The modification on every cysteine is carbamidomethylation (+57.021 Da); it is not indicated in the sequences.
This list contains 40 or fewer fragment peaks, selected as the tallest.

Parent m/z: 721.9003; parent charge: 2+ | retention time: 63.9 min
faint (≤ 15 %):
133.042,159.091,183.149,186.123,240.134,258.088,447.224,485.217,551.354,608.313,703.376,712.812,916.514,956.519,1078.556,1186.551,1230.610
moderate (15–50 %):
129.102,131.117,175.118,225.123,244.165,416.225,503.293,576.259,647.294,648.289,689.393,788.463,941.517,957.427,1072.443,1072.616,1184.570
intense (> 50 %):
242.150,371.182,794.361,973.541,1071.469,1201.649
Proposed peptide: LQEVGQVSVSLQR 99%
Elemental formula: C61H107N19O21
Calculated monoisotopic mass: 1441.7889 Da
Share of listed intensity explained: 41%
Protein match: Integrin alpha-V (ITGAV, P06756)
Position in protein: 339-351
Organism: Homo sapiens
Order not fixed by the main ion series: L1-Q2, S8-V9, S10-Q12
Fragment ions: 973.541 -> y9, 1201.649 -> y11, 242.150 -> b2, 689.393 -> y6, 1072.616 -> y10, 788.463 -> y7, 225.123 -> b2-NH3, 503.293 -> y4, 175.118 -> y1, 956.519 -> y9-NH3, 916.514 -> y8
Probably mixed in: CPLNYFACPSGR (2+, m/z 721.32): 416.225 -> y4, 485.217 -> b4, 576.259 -> y5, 647.294 -> y6, 794.361 -> y7, 957.427 -> y8, 1071.469 -> y9

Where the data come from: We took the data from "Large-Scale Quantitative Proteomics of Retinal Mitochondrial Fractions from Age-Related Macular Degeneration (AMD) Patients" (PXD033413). Taxon: Homo sapiens. Sample details: material: retinal pigment epithelium, organelle-enriched fraction; clinical group: no AMD (Minnesota Grading System stage 1). Digestion was done with trypsin. Acquired on Orbitrap Fusion Lumos.